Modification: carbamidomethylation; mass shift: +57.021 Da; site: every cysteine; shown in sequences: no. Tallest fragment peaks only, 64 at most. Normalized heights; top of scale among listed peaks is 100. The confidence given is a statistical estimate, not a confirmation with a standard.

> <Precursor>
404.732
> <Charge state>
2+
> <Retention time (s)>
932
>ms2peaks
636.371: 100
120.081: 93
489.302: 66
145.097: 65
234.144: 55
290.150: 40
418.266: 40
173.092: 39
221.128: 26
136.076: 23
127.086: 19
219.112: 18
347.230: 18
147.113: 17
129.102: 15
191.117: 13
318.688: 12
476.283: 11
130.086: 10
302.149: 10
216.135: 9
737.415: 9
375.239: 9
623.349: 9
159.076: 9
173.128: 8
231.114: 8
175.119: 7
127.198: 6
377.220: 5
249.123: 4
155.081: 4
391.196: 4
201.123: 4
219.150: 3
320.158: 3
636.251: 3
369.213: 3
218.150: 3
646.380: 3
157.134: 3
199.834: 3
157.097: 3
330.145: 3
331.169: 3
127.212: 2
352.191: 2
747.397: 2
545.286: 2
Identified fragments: y1 +K (147.113), y2 +S (234.144), y3 +I (347.230), y4 +A (418.266), y5 +A (489.302), y6 +F (636.371), y6^2 (318.688), y7 +T (737.415), y7^2 (369.213), b2 +AT (173.092), b3 +F (320.158), b4 +A (391.196), y1-H2O (129.102), y1-NH3 (130.086), y2-H2O (216.135), y4-NH3^2 (201.123), b2-H2O (155.081), b3-H2O (302.149), a2 (145.097), int(FA-CO) (191.117), int(FA) (219.112), int(TF-CO) (221.128), int(TF-H2O) (231.114), int(TF) (249.123), int(FAA) (290.150), imm. F (120.081)
Putative peptide: ATFAAISK, probability 0.99
Molecular formula: C37H61N9O11
Monoisotopic mass: 807.4491 Da
Intensity explained: 83%
Bonds covered: 7 of 7
Precursor neutral mass: 807.449 Da

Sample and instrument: The peptides result from digestion with trypsin. The fragments were produced by HCD.